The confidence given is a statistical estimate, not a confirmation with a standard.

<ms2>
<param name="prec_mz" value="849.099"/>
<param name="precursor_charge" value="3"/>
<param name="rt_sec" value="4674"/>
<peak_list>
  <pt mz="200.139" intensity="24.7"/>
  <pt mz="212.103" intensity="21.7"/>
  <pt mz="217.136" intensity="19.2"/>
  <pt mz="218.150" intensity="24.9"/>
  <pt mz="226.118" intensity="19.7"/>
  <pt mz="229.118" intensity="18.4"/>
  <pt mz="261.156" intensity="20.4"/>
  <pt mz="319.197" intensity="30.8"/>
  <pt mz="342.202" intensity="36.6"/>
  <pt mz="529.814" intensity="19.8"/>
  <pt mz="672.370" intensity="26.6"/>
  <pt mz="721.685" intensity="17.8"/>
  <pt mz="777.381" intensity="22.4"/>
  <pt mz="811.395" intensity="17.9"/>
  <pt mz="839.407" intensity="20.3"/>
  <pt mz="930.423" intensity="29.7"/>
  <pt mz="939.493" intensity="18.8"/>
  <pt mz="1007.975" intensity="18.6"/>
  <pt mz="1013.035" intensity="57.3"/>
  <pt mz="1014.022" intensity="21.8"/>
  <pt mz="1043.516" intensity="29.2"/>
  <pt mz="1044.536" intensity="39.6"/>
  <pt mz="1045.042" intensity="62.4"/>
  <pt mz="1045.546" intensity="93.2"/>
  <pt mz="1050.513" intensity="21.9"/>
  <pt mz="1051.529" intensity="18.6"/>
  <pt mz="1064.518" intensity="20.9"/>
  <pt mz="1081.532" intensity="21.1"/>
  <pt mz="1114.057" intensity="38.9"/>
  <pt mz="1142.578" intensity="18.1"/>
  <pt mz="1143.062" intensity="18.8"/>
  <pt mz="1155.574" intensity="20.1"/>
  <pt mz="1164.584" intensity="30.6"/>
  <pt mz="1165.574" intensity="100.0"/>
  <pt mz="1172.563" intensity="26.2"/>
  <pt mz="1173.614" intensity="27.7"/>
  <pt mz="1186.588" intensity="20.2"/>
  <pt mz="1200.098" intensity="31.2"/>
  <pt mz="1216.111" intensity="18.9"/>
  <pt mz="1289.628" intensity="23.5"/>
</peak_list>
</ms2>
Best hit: MLAEREEALEEADELERLVTAK
Confidence: fairly high
Mods: none; Chemical formula: C107H181N29O40S; Theoretical neutral mass: 2544.2741 Da; Intensity explained: 33%; Bonds covered: 9 of 21; Protein: Nucleolar protein 12 (Nol12, Q8BG17); Species: Mus musculus; Measured neutral mass: 2544.275 Da; Order taken from the database: M1-A8, E11-D13, E14-R17
Labelled peaks: 200.139 (y2-18), 217.136 (a2), 218.150 (y2), 319.197 (y3), 529.814 (y9(2+)), 930.423 (b8), 1007.975 (b17(2+)), 1043.516 (b9), 1064.518 (b18(2+)), 1114.057 (b19(2+)), 1142.578 (y20-17(2+)), 1155.574 (b20-18(2+)), 1164.584 (b20(2+)), 1172.563 (b10), 1200.098 (b21(2+))

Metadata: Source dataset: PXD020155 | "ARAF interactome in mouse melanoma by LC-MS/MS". The sample was taken from Mus musculus. Sample conditions: strain: NRAS-mutated mouse melanoma cells; material: cultured melanoma cells; medium: HAM F-12 with 10% fetal bovine serum; extract: anti-ARAF immunoprecipitation, on-bead tryptic digest. Digestion enzyme: trypsin. Mass spectrometer: Q Exactive HF-X. Fragmentation method: HCD.